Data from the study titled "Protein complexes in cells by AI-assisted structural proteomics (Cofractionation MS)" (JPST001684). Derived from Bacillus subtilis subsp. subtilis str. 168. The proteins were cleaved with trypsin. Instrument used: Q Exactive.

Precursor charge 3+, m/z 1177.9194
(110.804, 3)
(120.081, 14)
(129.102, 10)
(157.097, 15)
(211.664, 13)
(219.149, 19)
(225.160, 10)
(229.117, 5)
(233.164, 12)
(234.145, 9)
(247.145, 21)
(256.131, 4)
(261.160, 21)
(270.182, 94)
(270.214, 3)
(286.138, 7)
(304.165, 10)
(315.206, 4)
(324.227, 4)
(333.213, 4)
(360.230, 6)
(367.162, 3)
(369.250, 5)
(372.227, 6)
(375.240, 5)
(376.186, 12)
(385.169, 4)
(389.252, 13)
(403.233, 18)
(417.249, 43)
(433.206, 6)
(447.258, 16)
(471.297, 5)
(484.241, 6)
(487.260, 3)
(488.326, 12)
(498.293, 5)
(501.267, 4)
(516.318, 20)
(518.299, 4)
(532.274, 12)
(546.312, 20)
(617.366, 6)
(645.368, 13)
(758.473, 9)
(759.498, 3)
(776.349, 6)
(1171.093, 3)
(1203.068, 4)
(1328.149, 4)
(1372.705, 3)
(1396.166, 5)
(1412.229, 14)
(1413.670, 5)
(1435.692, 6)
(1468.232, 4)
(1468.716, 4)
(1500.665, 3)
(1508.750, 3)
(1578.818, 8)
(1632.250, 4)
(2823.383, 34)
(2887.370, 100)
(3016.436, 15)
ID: GVIFVEPGTEVYEGM[Oxidation]IVGEHNRDNDLVVNVSK
Conf.: fairly high, 90%
Calculated monoisotopic mass: 3530.7351 Da
Precursor error: +0.3 ppm
Cleavages seen: 11 of 31
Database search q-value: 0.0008
Protein match: Large ribosomal subunit assembly factor BipA (bipA, O07631)
Location: 510-541
Organism: Bacillus subtilis
Residues whose order the peaks leave open: G1-V2, P7-H20, N21-D25, S31-K32
Ions assigned:
(110.804, 3) ?
(120.081, 14) Imm-F
(129.102, 10) a2
(157.097, 15) b2
(211.664, 13) ?
(219.149, 19) int(FV-CO)
(225.160, 10) ?
(229.117, 5) int(VE)
(233.164, 12) int(IF-CO)
(234.145, 9) y2
(247.145, 21) int(FV)
(256.131, 4) int(PGT)
(261.160, 21) int(IF)
(270.182, 94) b3
(270.214, 3) ?
(286.138, 7) int(VGE)
(304.165, 10) ?
(315.206, 4) y3-H2O
(324.227, 4) ?
(333.213, 4) y3
(360.230, 6) int(VIF)
(367.162, 3) ?
(369.250, 5) ?
(372.227, 6) ?
(375.240, 5) ?
(376.186, 12) int(FVE)
(385.169, 4) int(EPGT)
(389.252, 13) a4
(403.233, 18) ?
(417.249, 43) b4
(433.206, 6) ?
(447.258, 16) y4
(471.297, 5) ?
(484.241, 6) int(PGTEV)
(487.260, 3) ?
(488.326, 12) a5
(498.293, 5) ?
(501.267, 4) ?
(516.318, 20) b5
(518.299, 4) ?
(532.274, 12) ?
(546.312, 20) ?
(617.366, 6) a6
(645.368, 13) b6
(758.473, 9) y7
(759.498, 3) ?
(776.349, 6) ?
(1171.093, 3) ?
(1203.068, 4) ?
(1328.149, 4) ?
(1372.705, 3) y12
(1396.166, 5) ?
(1412.229, 14) ?
(1413.670, 5) ?
(1435.692, 6) ?
(1468.232, 4) ?
(1468.716, 4) ?
(1500.665, 3) ?
(1508.750, 3) ?
(1578.818, 8) ?
(1632.250, 4) ?
(2823.383, 34) y26-CH4SO
(2887.370, 100) b26
(3016.436, 15) y27